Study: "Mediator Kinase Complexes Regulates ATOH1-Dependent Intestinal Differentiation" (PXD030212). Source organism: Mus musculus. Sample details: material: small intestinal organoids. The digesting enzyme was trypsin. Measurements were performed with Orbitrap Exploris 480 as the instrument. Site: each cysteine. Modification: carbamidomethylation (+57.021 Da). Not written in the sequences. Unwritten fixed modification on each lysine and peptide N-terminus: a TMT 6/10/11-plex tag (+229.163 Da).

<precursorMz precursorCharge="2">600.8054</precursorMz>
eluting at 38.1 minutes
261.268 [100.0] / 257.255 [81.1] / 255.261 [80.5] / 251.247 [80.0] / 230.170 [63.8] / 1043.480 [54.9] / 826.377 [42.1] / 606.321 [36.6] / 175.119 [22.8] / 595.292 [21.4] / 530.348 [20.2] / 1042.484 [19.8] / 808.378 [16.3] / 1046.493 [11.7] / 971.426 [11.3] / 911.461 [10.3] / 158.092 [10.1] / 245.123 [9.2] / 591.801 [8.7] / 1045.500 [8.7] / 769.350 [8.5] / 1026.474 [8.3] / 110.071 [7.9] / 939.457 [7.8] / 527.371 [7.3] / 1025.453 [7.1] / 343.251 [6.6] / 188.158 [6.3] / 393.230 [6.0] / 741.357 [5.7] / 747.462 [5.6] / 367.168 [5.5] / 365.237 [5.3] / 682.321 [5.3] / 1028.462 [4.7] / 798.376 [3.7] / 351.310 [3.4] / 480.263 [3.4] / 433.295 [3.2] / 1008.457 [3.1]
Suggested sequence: YSDSSGISR, high, 99%
Mods: only the fixed ones | Molecular formula: C47[13C]4H82N13[15N]O19 | Monoisotopic mass: 1199.5985 Da | Mass error: -1.9 ppm | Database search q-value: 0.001 | Source protein: Zinc finger protein 639 (Znf639, Q99KZ6)
Annotation: y1-NH3 at 158.092; y1 at 175.119; tag ion at 230.170; y2-NH3 at 245.123; a1 at 365.237; b1 at 393.230; b2 at 480.263; parent-H2O++ at 591.801; b3 at 595.292; y6 at 606.321; b4 at 682.321; a5 at 741.357; b5 at 769.350; a6 at 798.376; y8 at 808.378; b6 at 826.377; a7 at 911.461; b7 at 939.457; b8 at 1026.474